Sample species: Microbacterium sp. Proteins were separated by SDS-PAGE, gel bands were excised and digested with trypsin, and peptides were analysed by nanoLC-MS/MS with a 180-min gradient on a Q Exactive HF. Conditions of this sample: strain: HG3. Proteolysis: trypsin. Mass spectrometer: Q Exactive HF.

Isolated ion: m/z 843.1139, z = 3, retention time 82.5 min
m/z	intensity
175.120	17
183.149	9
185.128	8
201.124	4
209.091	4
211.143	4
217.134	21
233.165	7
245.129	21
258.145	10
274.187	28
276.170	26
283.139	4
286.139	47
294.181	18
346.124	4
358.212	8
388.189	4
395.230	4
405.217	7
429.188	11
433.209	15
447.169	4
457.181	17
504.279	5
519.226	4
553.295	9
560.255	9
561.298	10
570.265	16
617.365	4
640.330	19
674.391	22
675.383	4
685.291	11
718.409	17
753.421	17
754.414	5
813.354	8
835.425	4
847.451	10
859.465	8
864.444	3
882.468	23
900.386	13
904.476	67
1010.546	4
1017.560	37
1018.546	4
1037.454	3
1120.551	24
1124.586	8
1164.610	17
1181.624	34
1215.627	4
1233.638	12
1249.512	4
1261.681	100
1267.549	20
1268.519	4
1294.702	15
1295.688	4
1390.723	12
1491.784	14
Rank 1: GDIFKITTEDIIGNKEISGTTFK
How sure: 0.99
Modified residues: none; Calculated monoisotopic mass: 2526.3217 Da; Share of listed intensity explained: 40%; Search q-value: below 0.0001; Order not shown by the fragments: G1-I3, T7-D10, G19-T20, F22-K23
Ion assignments: 258.145: a3; 276.170: y2-H2O; 286.139: b3; 294.181: y2; 346.124: TED internal; 395.230: y3; 405.217: a4; 433.209: b4; 504.279: DIFK internal; 553.295: y5; 561.298: b5; 640.330: y6; 674.391: b6; 753.421: y7; 859.465: b8-NH3; 864.444: y8-H2O; 882.468: y8; 1010.546: y9; 1120.551: b10; 1124.586: y10; 1164.610: y11-NH3; 1181.624: y11; 1215.627: b11-H2O; 1233.638: b11; 1294.702: y12